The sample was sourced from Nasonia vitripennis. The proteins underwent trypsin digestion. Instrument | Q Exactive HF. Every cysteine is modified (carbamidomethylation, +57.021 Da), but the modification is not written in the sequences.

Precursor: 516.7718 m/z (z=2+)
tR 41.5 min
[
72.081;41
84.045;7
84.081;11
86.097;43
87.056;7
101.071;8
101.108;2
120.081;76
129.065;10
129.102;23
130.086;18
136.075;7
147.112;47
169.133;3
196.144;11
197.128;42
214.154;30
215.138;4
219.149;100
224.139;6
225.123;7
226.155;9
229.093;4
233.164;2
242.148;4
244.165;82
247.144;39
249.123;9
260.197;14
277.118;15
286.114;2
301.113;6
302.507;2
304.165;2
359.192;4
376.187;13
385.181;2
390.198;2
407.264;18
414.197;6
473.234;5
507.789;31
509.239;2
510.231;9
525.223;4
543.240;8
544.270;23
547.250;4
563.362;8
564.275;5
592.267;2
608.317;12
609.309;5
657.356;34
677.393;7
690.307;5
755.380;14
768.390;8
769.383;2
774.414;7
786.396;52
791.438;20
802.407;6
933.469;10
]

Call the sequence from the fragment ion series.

Precursor record: m/z 516.7718 | charge 2+ | neutral mass 1031.529 Da.

y ladder (C-terminus first), start = water + proton (19.018):
y1 147.112: +128.094 = K
y2 244.165: +97.053 = P
y3 359.192: +115.027 = D
y4 473.234: +114.042 = N
y5 544.270: +71.036 = A
y6 657.356: +113.086 = L/I
y7 786.396: +129.040 = E
y8 933.469: +147.073 = F
Gap from the last y ion to MH+: 99.07 = V

b series, N-terminal end first, starting from the mass of a proton (1.007):
b2 247.144: +246.137 = a gap (could be F + V, in either order)
b3 376.187: +129.043 = E

The spectrum matches VFELANDPK, whose calculated mass is 1031.529 Da. The ladders do not distinguish L from I.

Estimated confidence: very high, 99%
Annotated peaks: 72.081: imm. V; 84.045: imm. E-H2O; 84.081: imm. K-NH3; 86.097: imm. L/I; 87.056: imm. N; 101.108: imm. K; 120.081: imm. F; 129.102: y1-H2O+; 130.086: y1-NH3+; 147.112: y1+; 219.149: a2+; 226.155: y2-H2O+; 244.165: y2+; 247.144: b2+; 249.123: int FE-CO; 277.118: int FE; 301.113: int AND; 359.192: y3+; 376.187: b3+; 390.198: int FEL; 414.197: int LAND; 473.234: y4+; 544.270: y5+; 657.356: y6+; 768.390: y7-H2O+; 786.396: y7+; 933.469: y8+